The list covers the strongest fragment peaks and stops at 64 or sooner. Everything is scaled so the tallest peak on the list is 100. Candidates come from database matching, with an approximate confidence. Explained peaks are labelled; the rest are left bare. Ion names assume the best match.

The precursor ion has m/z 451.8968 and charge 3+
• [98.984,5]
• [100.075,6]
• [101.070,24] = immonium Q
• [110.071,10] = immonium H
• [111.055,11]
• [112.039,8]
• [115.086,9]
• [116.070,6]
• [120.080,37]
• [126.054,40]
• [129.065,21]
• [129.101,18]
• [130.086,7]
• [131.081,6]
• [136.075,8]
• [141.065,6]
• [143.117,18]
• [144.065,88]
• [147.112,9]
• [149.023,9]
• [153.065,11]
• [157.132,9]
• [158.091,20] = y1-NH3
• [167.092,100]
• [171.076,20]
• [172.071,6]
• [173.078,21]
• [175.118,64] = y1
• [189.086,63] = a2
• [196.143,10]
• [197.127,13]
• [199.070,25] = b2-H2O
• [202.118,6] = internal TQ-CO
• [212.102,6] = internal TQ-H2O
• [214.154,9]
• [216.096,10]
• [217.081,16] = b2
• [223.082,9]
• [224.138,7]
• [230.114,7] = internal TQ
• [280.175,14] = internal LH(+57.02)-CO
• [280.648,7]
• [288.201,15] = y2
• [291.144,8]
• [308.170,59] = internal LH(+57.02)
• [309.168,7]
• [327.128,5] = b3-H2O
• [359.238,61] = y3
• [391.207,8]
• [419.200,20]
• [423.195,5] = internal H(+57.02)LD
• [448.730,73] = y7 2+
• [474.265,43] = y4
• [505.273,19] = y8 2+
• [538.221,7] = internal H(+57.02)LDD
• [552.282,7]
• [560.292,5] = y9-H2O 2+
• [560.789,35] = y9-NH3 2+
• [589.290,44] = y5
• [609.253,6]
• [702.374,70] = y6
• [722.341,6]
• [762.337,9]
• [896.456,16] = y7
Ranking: {"DTQLH(+57.02)LDDALR": "less likely", "DTQIH(+57.02)LDDALR": "less likely", "DTQLH(+57.02)LDDAIR": "less likely"}
I/L variants: identical fragment masses.
Measured neutral mass: 1352.669 Da

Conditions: Runs compare knockout and wild-type samples across two acquisition batches. The later batch pairs liver and lung samples from individual knockout and wild-type animals; the earlier batch splits samples into H and L groups. Conditions of this sample: genotype: wild type. The proteins underwent trypsin digestion. The technique used to fragment the peptides was HCD.